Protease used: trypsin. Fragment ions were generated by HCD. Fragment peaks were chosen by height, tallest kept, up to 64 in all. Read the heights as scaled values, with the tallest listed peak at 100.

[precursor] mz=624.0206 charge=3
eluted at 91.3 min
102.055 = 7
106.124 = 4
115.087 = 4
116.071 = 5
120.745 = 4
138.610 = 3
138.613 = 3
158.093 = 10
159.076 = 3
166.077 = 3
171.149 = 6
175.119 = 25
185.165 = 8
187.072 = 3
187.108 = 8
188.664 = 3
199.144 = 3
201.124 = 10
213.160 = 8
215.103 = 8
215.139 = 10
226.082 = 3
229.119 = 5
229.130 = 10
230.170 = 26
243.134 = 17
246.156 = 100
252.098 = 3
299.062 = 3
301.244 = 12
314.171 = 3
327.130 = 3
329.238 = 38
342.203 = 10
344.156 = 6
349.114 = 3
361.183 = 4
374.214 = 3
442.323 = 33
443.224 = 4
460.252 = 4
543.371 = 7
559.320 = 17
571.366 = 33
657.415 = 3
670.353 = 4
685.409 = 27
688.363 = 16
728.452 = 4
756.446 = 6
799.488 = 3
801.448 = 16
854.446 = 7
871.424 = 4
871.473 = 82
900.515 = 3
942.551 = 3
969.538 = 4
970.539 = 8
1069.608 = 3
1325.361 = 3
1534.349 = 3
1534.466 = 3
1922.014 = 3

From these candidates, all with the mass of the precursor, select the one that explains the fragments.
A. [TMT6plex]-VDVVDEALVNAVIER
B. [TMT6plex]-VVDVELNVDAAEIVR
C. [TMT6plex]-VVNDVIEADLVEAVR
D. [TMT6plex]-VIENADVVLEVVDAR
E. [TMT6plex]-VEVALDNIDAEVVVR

Pick D, [TMT6plex]-VIENADVVLEVVDAR. Series b and y, matched ions: 2 for A, 2 for B, 5 for C, 16 for D and 4 for E.

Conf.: 0.99
Peak labels: [(175.119, "y_1"), (246.156, "y_2"), (361.183, "y_3"), (460.252, "y_4"), (559.320, "y_5"), (688.363, "y_6"), (801.448, "y_7"), (900.515, "y_8"), (329.238, "b_1"), (442.323, "b_2"), (571.366, "b_3"), (685.409, "b_4"), (756.446, "b_5"), (871.473, "b_6"), (970.539, "b_7"), (1069.608, "b_8"), (158.093, "y_1-NH3"), (229.130, "y_2-NH3"), (344.156, "y_3-NH3"), (443.224, "y_4-NH3"), (670.353, "y_6-H2O"), (854.446, "b_6-NH3"), (301.244, "a_1"), (543.371, "a_3"), (657.415, "a_4"), (728.452, "a_5"), (942.551, "a_7"), (159.076, "AD-CO internal"), (171.149, "VV-CO internal"), (185.165, "VL-CO internal"), (187.072, "AD internal"), (187.108, "DV-CO internal"), (199.144, "VV internal"), (201.124, "EV-CO internal"), (213.160, "VL internal"), (215.103, "DV internal"), (215.139, "IE-CO internal"), (229.119, "EV internal"), (243.134, "IE internal"), (314.171, "DVV internal"), (342.203, "VLE internal"), (102.055, "imm(E)"), (230.170, "intact tag")]